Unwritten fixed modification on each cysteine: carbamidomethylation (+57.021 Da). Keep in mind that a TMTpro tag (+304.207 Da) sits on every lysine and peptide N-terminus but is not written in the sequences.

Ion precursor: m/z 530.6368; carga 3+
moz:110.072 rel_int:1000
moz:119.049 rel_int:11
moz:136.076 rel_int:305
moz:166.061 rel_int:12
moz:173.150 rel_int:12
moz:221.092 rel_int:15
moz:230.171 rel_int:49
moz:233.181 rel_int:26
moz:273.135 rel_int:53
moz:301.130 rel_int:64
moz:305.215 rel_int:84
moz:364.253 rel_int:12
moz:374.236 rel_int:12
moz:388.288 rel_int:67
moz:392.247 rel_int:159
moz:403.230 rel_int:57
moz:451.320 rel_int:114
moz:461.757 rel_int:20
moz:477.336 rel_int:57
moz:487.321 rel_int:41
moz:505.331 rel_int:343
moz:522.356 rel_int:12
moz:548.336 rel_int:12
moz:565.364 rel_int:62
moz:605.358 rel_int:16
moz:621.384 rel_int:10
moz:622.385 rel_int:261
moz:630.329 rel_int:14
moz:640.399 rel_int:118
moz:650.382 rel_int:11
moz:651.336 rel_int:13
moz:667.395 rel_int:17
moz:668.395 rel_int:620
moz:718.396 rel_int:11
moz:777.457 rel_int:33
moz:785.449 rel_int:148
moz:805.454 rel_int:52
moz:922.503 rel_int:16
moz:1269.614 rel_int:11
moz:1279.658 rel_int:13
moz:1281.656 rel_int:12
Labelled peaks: 451.320 -> y1 +K; 565.364 -> y2 +N; 622.385 -> y3 +G; 785.449 -> y4 +Y; 922.503 -> y5 +H; 461.757 -> y5^2; 392.247 -> b1 +S; 505.331 -> b2 +I; 668.395 -> b3 +Y; 805.454 -> b4 +H; 403.230 -> b4^2; 548.336 -> y2-17; 605.358 -> y3-17; 487.321 -> b2-18; 650.382 -> b3-18; 364.253 -> a1; 477.336 -> a2; 640.399 -> a3; 777.457 -> a4; 221.092 -> int YG; 273.135 -> int YH-28; 301.130 -> int YH; 110.072 -> imm(H); 136.076 -> imm(Y); 305.215 -> cleaved tag
Peptide: SIYHYGNK (prob. 0.99)
Mods: only the fixed ones
Formula: C61[13C]14H114N14[15N]4O19
Calculated monoisotopic mass: 1588.8859 Da
Matched intensity: 92%
Cleavages seen: 7 of 7
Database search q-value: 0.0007
Source protein: Lariat debranching enzyme (DBR1, Q9UK59)
Observed mass: 1588.889 Da

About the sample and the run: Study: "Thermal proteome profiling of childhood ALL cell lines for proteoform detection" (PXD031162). The sample was taken from Homo sapiens. Thermal proteome profiling of 20 childhood B cell precursor acute lymphoblastic leukemia cell lines was used to detect functional proteoform groups from peptide melting curves and to link proteoform thermal stability to drug sensitivity. Each TMTpro 16-plex set combines eight heating temperatures (41–63 °C) of two cell lines and was deeply fractionated by HiRIEF before LC-MS/MS. Experimental condition: material: cells; health: childhood B cell precursor acute lymphoblastic leukemia; extract: soluble protein after heat treatment; fraction: 56. Protein cleavage by trypsin. Spectra were recorded on Q Exactive HF using HCD fragmentation.